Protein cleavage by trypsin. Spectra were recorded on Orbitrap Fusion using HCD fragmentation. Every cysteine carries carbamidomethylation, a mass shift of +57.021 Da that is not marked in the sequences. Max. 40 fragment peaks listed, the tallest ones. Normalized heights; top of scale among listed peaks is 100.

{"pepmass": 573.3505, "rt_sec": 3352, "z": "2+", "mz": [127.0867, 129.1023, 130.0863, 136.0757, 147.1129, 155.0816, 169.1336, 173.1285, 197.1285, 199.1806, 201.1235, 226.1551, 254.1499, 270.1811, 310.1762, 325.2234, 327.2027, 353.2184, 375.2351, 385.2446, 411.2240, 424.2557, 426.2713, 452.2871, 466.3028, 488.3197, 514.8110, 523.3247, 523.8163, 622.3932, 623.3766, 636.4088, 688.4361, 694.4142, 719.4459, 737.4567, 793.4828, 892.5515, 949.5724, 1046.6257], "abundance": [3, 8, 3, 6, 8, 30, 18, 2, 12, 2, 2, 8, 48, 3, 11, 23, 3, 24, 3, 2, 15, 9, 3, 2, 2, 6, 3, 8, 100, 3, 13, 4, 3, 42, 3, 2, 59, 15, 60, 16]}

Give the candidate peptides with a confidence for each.
VPGVVAVLTYK, probability 99%

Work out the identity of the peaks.
147.1129: y1
310.1762: y2
411.2240: y3
623.3766: y5
694.4142: y6
793.4828: y7
892.5515: y8
949.5724: y9
1046.6257: y10
523.8163: y10++
197.1285: b2
254.1499: b3
353.2184: b4
452.2871: b5
523.3247: b6
622.3932: b7
129.1023: y1-H2O
130.0863: y1-NH3
514.8110: y10-H2O++
169.1336: a2
226.1551: a3
325.2234: a4
127.0867: int(PG-CO)
155.0816: int(PG)
270.1811: int(VVA)
327.2027: int(GVVA)
385.2446: int(AVLT)
424.2557: int(PGVVA)
136.0757: Imm-Y

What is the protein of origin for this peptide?
Aldehyde oxidoreductase (SMUL_2101, A0AA86AMD8, Sulfurospirillum multivorans), residues 233 to 243.

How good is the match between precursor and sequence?
The theoretical m/z is 573.3501, which gives an error of +0.7 ppm.

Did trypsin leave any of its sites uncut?
No missed sites.

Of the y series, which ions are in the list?
y1, y2, y3, y5, y6, y7, y8, y9 and y10.